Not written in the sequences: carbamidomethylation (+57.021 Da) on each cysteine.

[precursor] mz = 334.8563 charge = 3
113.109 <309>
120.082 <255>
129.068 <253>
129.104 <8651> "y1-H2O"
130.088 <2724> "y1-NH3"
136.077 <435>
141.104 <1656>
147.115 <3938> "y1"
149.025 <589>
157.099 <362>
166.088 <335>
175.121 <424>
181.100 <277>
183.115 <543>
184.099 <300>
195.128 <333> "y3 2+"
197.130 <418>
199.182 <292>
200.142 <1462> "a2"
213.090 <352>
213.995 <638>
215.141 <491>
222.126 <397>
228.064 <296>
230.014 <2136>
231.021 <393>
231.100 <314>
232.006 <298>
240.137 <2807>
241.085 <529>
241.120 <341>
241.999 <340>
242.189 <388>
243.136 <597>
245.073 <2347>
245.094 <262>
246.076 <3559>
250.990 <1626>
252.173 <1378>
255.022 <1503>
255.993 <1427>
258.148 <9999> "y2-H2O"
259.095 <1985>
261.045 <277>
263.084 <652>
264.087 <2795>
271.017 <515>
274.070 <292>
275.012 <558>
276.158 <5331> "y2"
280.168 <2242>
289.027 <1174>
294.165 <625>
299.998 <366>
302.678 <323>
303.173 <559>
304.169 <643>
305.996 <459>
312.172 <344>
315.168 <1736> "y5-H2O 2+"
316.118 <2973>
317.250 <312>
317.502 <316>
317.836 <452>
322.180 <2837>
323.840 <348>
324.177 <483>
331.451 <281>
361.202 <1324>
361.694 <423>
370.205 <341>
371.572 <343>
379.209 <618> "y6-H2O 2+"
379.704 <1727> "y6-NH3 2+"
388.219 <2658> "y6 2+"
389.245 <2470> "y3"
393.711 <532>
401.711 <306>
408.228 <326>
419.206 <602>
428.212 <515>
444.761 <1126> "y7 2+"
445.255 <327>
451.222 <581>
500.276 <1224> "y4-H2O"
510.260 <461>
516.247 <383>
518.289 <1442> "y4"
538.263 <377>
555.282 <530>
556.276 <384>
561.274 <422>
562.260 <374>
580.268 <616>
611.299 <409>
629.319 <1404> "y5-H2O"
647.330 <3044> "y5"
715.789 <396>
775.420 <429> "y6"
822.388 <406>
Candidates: {"NLKEEIEK": "99%"}
Modified residues: none | Monoisotopic mass: 1001.5393 Da | Explained intensity: 45% | Bond coverage: 7 of 7 | Species: Homo sapiens | Order not fixed by the main ion series: none

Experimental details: The specimen is from Homo sapiens. Peptides were generated by digestion with trypsin. For these spectra the fragmentation method was HCD.